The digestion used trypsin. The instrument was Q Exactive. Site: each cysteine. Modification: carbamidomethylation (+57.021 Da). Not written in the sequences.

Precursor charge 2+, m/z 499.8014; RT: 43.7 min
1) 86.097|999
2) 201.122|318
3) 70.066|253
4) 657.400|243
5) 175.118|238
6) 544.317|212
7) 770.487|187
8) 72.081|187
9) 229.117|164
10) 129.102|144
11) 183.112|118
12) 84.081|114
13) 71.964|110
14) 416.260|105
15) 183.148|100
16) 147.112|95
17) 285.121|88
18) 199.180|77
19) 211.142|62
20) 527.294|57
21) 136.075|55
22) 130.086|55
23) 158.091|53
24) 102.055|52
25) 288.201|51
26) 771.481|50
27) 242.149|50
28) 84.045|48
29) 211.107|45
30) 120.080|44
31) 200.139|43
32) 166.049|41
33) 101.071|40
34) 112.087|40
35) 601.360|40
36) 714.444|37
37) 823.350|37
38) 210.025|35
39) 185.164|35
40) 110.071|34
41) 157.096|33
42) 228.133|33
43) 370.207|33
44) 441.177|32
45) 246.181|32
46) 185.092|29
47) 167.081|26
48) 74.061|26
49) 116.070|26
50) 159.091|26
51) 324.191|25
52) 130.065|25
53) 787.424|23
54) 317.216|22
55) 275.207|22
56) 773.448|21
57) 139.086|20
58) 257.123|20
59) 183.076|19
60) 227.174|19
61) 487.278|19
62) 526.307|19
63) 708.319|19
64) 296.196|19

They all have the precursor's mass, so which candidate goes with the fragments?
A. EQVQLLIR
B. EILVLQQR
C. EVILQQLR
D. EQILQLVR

(C)

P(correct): 99%
What each peak is: 72.08: imm(V), 84.05: imm(E-H2O), 86.10: imm(L/I), 101.07: imm(Q), 102.06: a1, 112.09: imm(R-NH3), 158.09: y1-NH3, 175.12: y1, 199.18: internal IL-CO, 201.12: a2, 211.11: b2-H2O, 227.17: internal IL, 229.12: b2, 242.15: internal LQ, 257.12: internal QQ, 288.20: y2, 324.19: b3-H2O, 370.21: internal LQQ, 416.26: y3, 526.31: y4-H2O, 527.29: y4-NH3, 544.32: y4, 657.40: y5, 770.49: y6